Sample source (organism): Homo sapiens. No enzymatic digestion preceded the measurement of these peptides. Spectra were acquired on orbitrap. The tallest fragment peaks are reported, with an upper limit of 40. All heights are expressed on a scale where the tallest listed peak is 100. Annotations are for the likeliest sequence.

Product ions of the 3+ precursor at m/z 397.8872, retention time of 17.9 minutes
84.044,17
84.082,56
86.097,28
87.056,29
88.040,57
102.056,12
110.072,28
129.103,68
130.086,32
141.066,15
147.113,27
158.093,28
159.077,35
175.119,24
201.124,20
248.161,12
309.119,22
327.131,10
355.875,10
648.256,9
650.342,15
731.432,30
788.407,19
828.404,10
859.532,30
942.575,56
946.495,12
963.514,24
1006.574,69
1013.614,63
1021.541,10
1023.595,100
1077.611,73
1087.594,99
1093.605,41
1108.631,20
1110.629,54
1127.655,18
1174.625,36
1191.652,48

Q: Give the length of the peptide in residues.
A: 10 residues in total.

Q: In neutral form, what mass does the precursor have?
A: By the relation M = (m/z − 1.00728) × 3, M is 1190.640 Da.

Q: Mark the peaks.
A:
m/z 147.11: y1
m/z 248.16: y2
m/z 859.53: y7
m/z 1006.57: y8
m/z 1077.61: y9
m/z 129.10: y1-H2O
m/z 130.09: y1-NH3
m/z 942.58: y8-CH4SO
m/z 1013.61: y9-CH4SO
m/z 828.40: b7-NH3
m/z 87.06: a1
m/z 158.09: a2
m/z 1191.65: prec
m/z 84.08: imm K-NH3
m/z 86.10: imm L/I
m/z 88.04: imm D

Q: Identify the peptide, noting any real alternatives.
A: NAM[Oxidation]KIRDVTK
Probability: 90%

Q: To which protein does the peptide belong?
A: Eukaryotic translation initiation factor 3 subunit C-like protein (EIF3CL, B5ME19), residues 69 to 78 (other genes whose proteins hold it: 1).

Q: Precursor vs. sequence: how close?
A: The m/z calculates to 397.8887, so the error is -3.7 ppm.

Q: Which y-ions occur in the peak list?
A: y1, y2, y7, y8 and y9.